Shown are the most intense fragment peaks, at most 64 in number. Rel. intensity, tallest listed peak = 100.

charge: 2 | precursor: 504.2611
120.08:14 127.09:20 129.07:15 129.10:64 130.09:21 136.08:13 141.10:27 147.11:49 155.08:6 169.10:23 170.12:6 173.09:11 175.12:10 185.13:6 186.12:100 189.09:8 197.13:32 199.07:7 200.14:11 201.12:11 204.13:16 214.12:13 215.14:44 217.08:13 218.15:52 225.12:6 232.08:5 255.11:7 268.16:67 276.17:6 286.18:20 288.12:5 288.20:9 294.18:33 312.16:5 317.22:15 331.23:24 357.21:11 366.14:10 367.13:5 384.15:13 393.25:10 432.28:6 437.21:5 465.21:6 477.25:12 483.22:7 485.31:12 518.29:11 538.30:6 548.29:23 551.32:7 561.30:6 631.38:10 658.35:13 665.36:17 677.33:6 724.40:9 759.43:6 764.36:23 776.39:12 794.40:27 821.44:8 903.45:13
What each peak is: y1 at 147.11; y2 at 294.18; y3 at 393.25; y5 at 551.32; y6 at 665.36; y7 at 794.40; b2 at 214.12; y1-H2O at 129.10; y1-NH3 at 130.09; y2-H2O at 276.17; y7-H2O at 776.39; a2 at 186.12; immonium F at 120.08
Possible sequences:
- NVENGTVFK (0.99)
Modified residues: none
Chemical formula: C44H70N12O15
Calculated mass: 1006.5084 Da
Error: -0.7 ppm
Share of listed intensity explained: 34%
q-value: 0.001
Residues the ladder does not order: N1-V2, G5-T6

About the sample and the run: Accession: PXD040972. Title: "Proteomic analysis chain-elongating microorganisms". Cell pellets lysed by bead beating in TEAB/NaDOC/B-PER, TCA precipitation, reduction, alkylation, trypsin digestion, HLB SPE; nanoLC C18 (EASY-nLC 1200) with Q Exactive Plus Orbitrap, DDA top 10, label-free quantification. The peptides result from digestion with trypsin. MS2 fragmentation method: HCD.